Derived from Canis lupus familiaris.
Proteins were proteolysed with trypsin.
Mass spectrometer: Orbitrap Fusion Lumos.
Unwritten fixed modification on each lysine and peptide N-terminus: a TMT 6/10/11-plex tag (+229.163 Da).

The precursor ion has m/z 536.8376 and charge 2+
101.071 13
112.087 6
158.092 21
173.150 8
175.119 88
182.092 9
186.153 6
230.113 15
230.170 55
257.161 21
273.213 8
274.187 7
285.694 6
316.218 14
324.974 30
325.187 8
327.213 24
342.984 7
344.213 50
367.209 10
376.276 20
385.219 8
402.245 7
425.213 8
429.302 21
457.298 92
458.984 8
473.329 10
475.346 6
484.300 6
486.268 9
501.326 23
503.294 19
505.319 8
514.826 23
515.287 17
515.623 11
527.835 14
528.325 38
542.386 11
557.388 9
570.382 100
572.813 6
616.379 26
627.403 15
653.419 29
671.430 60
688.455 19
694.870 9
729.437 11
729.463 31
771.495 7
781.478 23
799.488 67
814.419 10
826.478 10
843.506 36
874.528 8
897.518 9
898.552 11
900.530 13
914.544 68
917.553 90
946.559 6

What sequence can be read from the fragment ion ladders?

Neutral mass 1071.661 Da (precursor m/z 536.8376, 2+).

y series, C-terminal residue first, counted from water plus a proton (19.018):
y1 175.119: +156.101 = R
y2 274.187: +99.068 = V
y3 402.245: +128.058 = Q
y4 503.294: +101.049 = T
y5 616.379: +113.085 = L/I
y6 729.463: +113.084 = L/I
What is left from the last y ion to MH+: 343.20 = N with the terminal +229.16

The b-ion series, read from the N-terminus, with a start of 1.007 (one proton):
b1 344.213: +343.206 = N with the terminal +229.16
b2 457.298: +113.085 = L/I
b3 570.382: +113.084 = L/I
b4 671.430: +101.048 = T
b5 799.488: +128.058 = Q
b6 898.552: +99.064 = V
Interval from the last b ion to the full peptide (MH+ less H2O): 156.11 = R

The matching sequence is NLLTQVR, which has a calculated mass of 1071.660 Da. Caveat: nothing in these steps tells L from I.

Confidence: very strong, 99%
Peak annotations: 175.12 is y1; 274.19 is y2; 402.25 is y3; 503.29 is y4; 616.38 is y5; 729.46 is y6; 344.21 is b1; 457.30 is b2; 570.38 is b3; 671.43 is b4; 799.49 is b5; 898.55 is b6; 158.09 is y1-NH3; 257.16 is y2-NH3; 385.22 is y3-NH3; 486.27 is y4-NH3; 653.42 is b4-H2O; 781.48 is b5-H2O; 316.22 is a1; 429.30 is a2; 542.39 is a3; 771.50 is a5; 527.84 is prec-H2O^2+; 528.33 is prec-NH3^2+; 230.11 is TQ internal; 101.07 is immonium Q; 112.09 is immonium R-NH3; 230.17 is intact tag